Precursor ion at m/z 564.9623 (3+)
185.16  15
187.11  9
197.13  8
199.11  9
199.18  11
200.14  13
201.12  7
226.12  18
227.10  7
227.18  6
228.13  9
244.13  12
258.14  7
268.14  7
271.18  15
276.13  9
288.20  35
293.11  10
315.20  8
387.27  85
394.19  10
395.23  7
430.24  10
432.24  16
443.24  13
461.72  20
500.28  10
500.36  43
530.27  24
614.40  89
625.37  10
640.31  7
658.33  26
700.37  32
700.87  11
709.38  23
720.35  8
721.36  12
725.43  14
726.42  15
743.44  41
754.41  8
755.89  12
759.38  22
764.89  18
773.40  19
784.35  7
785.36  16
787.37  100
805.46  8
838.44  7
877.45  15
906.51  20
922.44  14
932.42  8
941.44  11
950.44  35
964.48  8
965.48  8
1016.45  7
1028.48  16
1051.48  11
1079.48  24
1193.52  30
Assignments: y_2 +IR at 288.20; y_3 +V at 387.27; y_4 +I at 500.36; y_5 +N at 614.40; y_6 +E at 743.44; y_7 +Y at 906.51; y_11 2+ at 709.38; y_12 2+ +Q at 773.40; b_2 +FQ at 276.13; b_3 +R at 432.24; b_5 +PE at 658.33; b_6 +E at 787.37; b_6 2+ at 394.19; b_7 +Y at 950.44; b_8 +E at 1079.48; b_9 +N at 1193.52; y_2-NH3 at 271.18; y_6-H2O at 725.43; y_6-NH3 at 726.42; y_11-H2O 2+ at 700.37; y_11-NH3 2+ at 700.87; y_12-NH3 2+ at 764.89; b_7-H2O at 932.42; a_6 at 759.38; a_7 at 922.44; a_8 at 1051.48; int PE-CO at 199.11; int NI-CO at 200.14; int PE at 227.10; int NI at 228.13; int EY at 293.11
Putative IDs:
- FQRPEEYENIVIR (0.99)
Molecular formula: C76H117N21O23
Theoretical neutral mass: 1691.8631 Da
Bond coverage: 10 of 12
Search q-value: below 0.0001
Taxon: Chlorobaculum tepidum
Neutral mass: 1691.865 Da

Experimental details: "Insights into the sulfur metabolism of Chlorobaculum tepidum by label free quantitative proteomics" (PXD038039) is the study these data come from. The biological material was derived from Chlorobaculum tepidum TLS. Sample conditions: material: whole cell lysate; time: 20 hours post incubation. The protease used was trypsin. Peptides were fragmented with HCD.